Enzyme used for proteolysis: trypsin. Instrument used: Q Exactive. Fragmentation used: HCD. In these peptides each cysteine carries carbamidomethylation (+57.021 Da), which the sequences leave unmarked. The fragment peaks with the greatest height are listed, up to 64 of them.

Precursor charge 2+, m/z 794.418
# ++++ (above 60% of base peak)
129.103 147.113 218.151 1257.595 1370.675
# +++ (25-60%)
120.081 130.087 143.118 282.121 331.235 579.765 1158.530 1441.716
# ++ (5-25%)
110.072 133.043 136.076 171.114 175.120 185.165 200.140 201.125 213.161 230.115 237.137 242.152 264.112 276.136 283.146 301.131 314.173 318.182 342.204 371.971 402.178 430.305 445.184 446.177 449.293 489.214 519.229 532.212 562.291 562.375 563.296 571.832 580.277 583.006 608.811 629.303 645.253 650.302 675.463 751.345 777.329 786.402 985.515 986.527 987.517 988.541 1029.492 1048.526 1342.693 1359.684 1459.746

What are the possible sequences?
{"GLCDAIRNEEVLAK": 0.99}

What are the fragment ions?
218.151,y2
147.113,y1
129.103,y1-18
1370.675,b12
1257.595,b11
331.235,y3
1158.530,b10
1441.716,b13
130.087,y1-17
579.765,b10^2
143.118,a2
629.303,b11^2
430.305,y4
185.165,internal-VL-28
571.832,y10^2
200.140,y2-18
133.043,immonium C(cam)
213.161,internal-VL
1342.693,a12
1029.492,b9
201.125,y2-17
786.402,b7
342.204,internal-EVL
171.114,b2
446.177,b4

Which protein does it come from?
Uncharacterized protein (NEMVEDRAFT_v1g208016, A7S7J3), residues 189 to 202; number of other genes with the same peptide: 6.

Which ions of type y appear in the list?
y1, y2, y3, y4 and y10.

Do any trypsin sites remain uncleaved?
Cleavage did not occur after R7; the total is 1.